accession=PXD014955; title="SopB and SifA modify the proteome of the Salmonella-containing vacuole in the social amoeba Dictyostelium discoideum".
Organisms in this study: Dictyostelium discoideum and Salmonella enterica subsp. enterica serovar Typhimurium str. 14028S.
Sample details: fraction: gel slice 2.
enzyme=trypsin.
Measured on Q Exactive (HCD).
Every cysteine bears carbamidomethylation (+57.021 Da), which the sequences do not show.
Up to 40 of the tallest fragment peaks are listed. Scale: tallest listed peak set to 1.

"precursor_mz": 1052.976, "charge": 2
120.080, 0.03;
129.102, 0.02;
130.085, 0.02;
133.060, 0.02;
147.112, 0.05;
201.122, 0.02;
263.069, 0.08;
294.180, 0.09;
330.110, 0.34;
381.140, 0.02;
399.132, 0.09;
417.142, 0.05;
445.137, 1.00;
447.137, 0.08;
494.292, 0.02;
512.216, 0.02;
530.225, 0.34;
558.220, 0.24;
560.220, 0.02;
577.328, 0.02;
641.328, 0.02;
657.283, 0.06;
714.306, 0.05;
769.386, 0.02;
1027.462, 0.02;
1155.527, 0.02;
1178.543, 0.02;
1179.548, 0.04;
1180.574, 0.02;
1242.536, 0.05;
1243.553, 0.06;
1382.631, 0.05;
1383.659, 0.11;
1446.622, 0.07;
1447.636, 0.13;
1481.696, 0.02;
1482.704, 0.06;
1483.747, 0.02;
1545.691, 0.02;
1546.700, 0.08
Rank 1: QAMDIVGFSQ[+0.9840]EEQM[+15.9949]SIFK
P(correct): 0.65
Close rivals: anything else, probability 0.35
Fragment assignments: 120.080 = imm. F; 129.102 = y(1)-H2O; 130.085 = y(1)-NH3; 147.112 = y(1); 294.180 = y(2); 494.292 = y(4); 577.328 = y(5)-CH4SO; 641.328 = y(5); 769.386 = y(6); 1027.462 = y(8); 1179.548 = y(10)-CH4SO; 1243.553 = y(10); 1446.622 = b(13)-H2O; 1447.636 = y(12); 1482.704 = y(13)-CH4SO; 1546.700 = y(13)